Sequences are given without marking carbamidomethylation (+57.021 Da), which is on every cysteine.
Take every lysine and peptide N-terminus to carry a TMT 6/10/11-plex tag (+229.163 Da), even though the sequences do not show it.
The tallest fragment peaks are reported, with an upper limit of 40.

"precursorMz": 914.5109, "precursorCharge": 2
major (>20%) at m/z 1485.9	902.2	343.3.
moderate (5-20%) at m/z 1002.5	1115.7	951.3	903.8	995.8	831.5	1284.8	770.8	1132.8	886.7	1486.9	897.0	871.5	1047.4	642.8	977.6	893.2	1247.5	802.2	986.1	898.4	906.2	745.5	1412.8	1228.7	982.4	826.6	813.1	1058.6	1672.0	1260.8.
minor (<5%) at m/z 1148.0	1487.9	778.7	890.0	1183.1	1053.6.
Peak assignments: y7 871.5, y8 1002.5, y9 1115.7, y10 1228.7, y12 1485.9, b1 343.3, b5 826.6, b9 1284.8, b10 1412.8, b7-H2O 1053.6, y12 13C 1486.9
Call: LPCILMNNVQQLR [secure, 99%]
Modifications: only the fixed ones; Molecular formula: C76[13C]4H139N22[15N]O21S2; Calculated mass: 1827.0062 Da; Error: +0.6 ppm; Backbone bonds with an ion: 7 of 12; Protein match: Protein unc-13 homolog B (UNC13B, O14795); Location: 1169-1181; Order not shown by the fragments: P2-C3, N7-V9, Q11-R13

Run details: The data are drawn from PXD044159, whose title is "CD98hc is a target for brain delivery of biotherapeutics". Sample origin: Homo sapiens. Digestion: trypsin. The instrument was Orbitrap Fusion, and the fragmentation method was CID. Low-resolution MS/MS; allow 0.5 m/z on fragment masses.